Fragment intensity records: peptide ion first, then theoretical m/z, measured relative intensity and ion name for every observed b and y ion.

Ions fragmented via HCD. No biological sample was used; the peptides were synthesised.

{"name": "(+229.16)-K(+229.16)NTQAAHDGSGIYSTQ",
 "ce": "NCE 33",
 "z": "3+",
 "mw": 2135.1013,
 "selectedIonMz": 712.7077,
 "msms": [[147.076, 49.4, "y1"], [248.124, 37.4, "y2"], [335.156, 4.4, "y3"], [498.219, 7.7, "y4"], [501.311, 5.5, "b5(2+)"], [536.829, 6.6, "b6(2+)"], [605.359, 23.1, "b7(2+)"], [662.872, 38.5, "b8(2+)"], [691.383, 20.9, "b9(2+)"], [734.899, 15.4, "b10(2+)"], [763.410, 74.7, "b11(2+)"], [819.952, 100.0, "b12(2+)"], [901.484, 40.7, "b13(2+)"], [945.000, 15.4, "b14(2+)"], [1072.651, 7.7, "b6"]]}

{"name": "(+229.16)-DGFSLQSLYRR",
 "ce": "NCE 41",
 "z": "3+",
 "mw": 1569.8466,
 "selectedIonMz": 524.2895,
 "msms": [[166.114, 1.0, "y2(2+)"], [175.119, 72.0, "y1"], [247.645, 2.0, "y3(2+)"], [304.187, 3.0, "y4(2+)"], [331.220, 2.0, "y2"], [345.197, 16.0, "b1"], [347.703, 6.0, "y5(2+)"], [402.219, 36.0, "b2"], [411.733, 4.0, "y6(2+)"], [468.275, 4.0, "y7(2+)"], [494.283, 6.0, "y3"], [511.791, 5.0, "y8(2+)"], [549.287, 64.0, "b3"], [585.325, 2.0, "y9(2+)"], [613.836, 32.0, "y10(2+)"], [636.319, 100.0, "b4"], [694.399, 10.0, "y5"], [698.875, 6.0, "b10(2+)"], [749.403, 21.0, "b5"], [822.458, 5.0, "y6"], [877.462, 7.0, "b6"], [935.542, 1.0, "y7"], [964.494, 5.0, "b7"], [1022.574, 1.0, "y8"], [1077.578, 1.0, "b8"], [1240.641, 2.0, "b9"]]}

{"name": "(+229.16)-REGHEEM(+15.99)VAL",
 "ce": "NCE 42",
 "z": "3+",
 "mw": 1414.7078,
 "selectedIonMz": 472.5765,
 "msms": [[132.102, 16.0, "y1"], [203.139, 5.0, "y2"], [286.671, 1.0, "b3(2+)"], [355.201, 24.0, "b4(2+)"], [386.271, 1.0, "b1"], [419.722, 30.0, "b5(2+)"], [484.243, 100.0, "b6(2+)"], [557.761, 23.0, "b7(2+)"], [572.335, 2.0, "b3"], [967.479, 2.0, "b6"]]}

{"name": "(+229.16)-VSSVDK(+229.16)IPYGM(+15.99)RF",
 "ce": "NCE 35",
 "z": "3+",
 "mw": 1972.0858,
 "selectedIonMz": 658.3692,
 "msms": [[166.086, 7.9, "y1"], [322.187, 7.9, "y2"], [329.239, 31.6, "b1"], [416.271, 10.5, "b2"], [503.303, 10.5, "b3"], [537.832, 73.7, "b6(2+)"], [594.374, 100.0, "b7(2+)"], [602.371, 7.9, "b4"], [628.855, 15.8, "y8(2+)"], [642.900, 2.6, "b8(2+)"], [717.398, 63.1, "b5"], [752.942, 10.5, "b10(2+)"], [786.360, 7.9, "y6"], [822.935, 2.6, "y12(2+)"]]}

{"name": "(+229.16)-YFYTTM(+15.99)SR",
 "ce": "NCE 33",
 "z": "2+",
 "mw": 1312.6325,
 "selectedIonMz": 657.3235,
 "msms": [[175.119, 68.0, "y1"], [262.151, 33.0, "y2"], [393.234, 100.0, "b1"], [540.302, 65.0, "b2"], [703.365, 57.0, "b3"], [774.345, 10.0, "y6"], [804.413, 48.0, "b4"], [905.461, 45.0, "b5"], [921.413, 22.0, "y7"], [1052.496, 7.0, "b6"]]}